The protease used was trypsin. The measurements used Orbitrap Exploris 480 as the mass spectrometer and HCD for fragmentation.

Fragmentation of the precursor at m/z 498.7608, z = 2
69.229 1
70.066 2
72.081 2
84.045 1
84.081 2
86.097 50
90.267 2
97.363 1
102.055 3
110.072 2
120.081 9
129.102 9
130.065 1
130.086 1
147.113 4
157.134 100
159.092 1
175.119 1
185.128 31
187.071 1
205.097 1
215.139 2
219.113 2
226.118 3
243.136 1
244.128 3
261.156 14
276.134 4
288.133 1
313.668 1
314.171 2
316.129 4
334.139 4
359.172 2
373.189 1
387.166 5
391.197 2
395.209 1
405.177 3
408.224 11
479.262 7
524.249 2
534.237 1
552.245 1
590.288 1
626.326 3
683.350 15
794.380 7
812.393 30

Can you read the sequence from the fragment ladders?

Converting the precursor at m/z 498.7608 (2+) to neutral mass gives 995.507 Da.

y-ion series, C-terminus onward, starting at 19.018 (water plus a proton):
y1 147.113: +128.095 = K
y2 261.156: +114.043 = N
y3 408.224: +147.068 = F
y4 479.262: +71.038 = A
y5 626.326: +147.064 = F
y6 683.350: +57.024 = G
y7 812.393: +129.043 = E
Delta (MH+ - last y): 184.12 = maybe A + L/I; order not shown

b series, N-terminal end first, starting from the mass of a proton (1.007):
b2 185.128: +184.121 = maybe A + L/I; order not shown
b3 314.171: +129.043 = E

Combined: (184.121 Da)EGFAFNK. These steps give only the mass of each gap.

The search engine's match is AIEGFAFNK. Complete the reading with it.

AI weighs 184.121, for the gap of 184.121.
Its calculated mass is 995.508 Da, and the precursor gives 995.507.

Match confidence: 0.99
Annotated peaks: 84.05 [imm E-H2O], 84.08 [imm K-NH3], 86.10 [imm L/I], 102.06 [imm E], 120.08 [imm F], 129.10 [y1-H2O+], 130.09 [y1-NH3+], 147.11 [y1+], 157.13 [a2+], 185.13 [b2+], 187.07 [int EG], 205.10 [int GF], 215.14 [int IE-CO], 219.11 [int FA], 243.14 [int IE], 244.13 [y2-NH3+], 261.16 [y2+], 276.13 [int GFA], 313.67 [y5++], 314.17 [b3+], 316.13 [int EGF-H2O], 334.14 [int EGF], 391.20 [y3-NH3+], 405.18 [int EGFA], 408.22 [y3+], 479.26 [y4+], 626.33 [y5+], 683.35 [y6+], 794.38 [y7-H2O+], 812.39 [y7+]